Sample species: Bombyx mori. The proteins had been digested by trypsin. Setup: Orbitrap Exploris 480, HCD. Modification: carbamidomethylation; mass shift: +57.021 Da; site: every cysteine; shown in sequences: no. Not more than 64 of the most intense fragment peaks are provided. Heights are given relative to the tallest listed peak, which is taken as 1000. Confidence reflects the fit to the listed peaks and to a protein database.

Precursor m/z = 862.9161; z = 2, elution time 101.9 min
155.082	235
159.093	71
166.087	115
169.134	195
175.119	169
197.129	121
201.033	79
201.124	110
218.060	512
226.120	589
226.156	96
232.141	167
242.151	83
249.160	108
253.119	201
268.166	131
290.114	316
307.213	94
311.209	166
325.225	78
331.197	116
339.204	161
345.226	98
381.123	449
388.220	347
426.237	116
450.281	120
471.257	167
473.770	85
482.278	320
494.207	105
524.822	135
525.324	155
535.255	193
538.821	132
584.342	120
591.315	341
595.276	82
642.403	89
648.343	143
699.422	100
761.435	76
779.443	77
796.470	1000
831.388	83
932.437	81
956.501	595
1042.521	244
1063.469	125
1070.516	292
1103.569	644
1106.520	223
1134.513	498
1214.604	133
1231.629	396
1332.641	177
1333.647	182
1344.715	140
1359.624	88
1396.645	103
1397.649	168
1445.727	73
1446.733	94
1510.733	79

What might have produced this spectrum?
GCYLQFCPGPSLLGR, 99%

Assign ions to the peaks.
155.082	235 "?"
159.093	71 "?"
166.087	115 "?"
169.134	195 "?"
175.119	169 "y(1)"
197.129	121 "?"
201.033	79 "?"
201.124	110 "?"
218.060	512 "b(2)"
226.120	589 "?"
226.156	96 "?"
232.141	167 "y(2)"
242.151	83 "?"
249.160	108 "?"
253.119	201 "?"
268.166	131 "?"
290.114	316 "?"
307.213	94 "?"
311.209	166 "?"
325.225	78 "?"
331.197	116 "?"
339.204	161 "?"
345.226	98 "y(3)"
381.123	449 "b(3)"
388.220	347 "?"
426.237	116 "?"
450.281	120 "?"
471.257	167 "?"
473.770	85 "?"
482.278	320 "?"
494.207	105 "b(4)"
524.822	135 "?"
525.324	155 "?"
535.255	193 "?"
538.821	132 "?"
584.342	120 "?"
591.315	341 "?"
595.276	82 "?"
642.403	89 "?"
648.343	143 "?"
699.422	100 "y(7)"
761.435	76 "?"
779.443	77 "y(8)-NH3"
796.470	1000 "y(8)"
831.388	83 "?"
932.437	81 "?"
956.501	595 "y(9)"
1042.521	244 "?"
1063.469	125 "?"
1070.516	292 "?"
1103.569	644 "y(10)"
1106.520	223 "?"
1134.513	498 "?"
1214.604	133 "y(11)-NH3"
1231.629	396 "y(11)"
1332.641	177 "?"
1333.647	182 "?"
1344.715	140 "y(12)"
1359.624	88 "?"
1396.645	103 "?"
1397.649	168 "?"
1445.727	73 "?"
1446.733	94 "?"
1510.733	79 "?"

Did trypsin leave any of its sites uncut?
Missed sites: 0.

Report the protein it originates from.
Glycogen debranching enzyme (A0A8R2R4E8), residues 74 to 88 (shared; other genes: 1).

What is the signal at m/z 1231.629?
For m/z 1231.629, the assignment is y(11): the last 11 residues (QFCPGPSLLGR), charge 1+.

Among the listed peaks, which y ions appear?
y1, y2, y3, y7, y8, y9, y10, y11 and y12.